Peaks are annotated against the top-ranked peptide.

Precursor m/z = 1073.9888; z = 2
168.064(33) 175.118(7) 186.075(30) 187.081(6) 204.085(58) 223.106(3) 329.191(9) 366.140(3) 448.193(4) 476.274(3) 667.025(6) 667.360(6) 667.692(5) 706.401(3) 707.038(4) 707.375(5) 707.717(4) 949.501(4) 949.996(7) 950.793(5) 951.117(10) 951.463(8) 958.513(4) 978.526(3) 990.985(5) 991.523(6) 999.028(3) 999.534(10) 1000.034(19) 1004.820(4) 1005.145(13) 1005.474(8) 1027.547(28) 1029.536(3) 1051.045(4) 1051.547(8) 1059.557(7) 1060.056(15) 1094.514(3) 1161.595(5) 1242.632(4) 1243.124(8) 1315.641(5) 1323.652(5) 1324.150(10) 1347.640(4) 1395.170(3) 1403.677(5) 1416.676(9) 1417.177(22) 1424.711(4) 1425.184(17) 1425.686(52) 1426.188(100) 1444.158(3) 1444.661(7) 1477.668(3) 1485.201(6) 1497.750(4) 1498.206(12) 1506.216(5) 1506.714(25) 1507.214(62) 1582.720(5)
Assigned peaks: 1582.720 y13; 1094.514 y9; 476.274 y4; 223.106 a2
Top hit: SYQSVTC(cam)QVTH(cam)EGHTVEK
Probability: 10%
Other possibilities: SYQSVTC(cam)QVTHEGH(cam)TVEK, 10%; SYQSVTC(cam)QVTHE(cam)GHTVEK, 10%
Localization is not certain.
Measured neutral mass: 2145.963 Da

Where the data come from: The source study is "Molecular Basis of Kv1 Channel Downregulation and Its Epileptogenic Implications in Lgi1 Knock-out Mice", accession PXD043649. The sample was sourced from Mus musculus. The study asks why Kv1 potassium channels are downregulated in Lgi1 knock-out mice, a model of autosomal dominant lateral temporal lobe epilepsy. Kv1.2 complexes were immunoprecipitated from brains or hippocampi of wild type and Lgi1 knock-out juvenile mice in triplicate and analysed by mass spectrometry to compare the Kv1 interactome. Sample details: extract: anti-Kv1.2 immunoprecipitate (CHAPS-solubilised). Protein digestion was performed with trypsin. Source instrument: Q Exactive.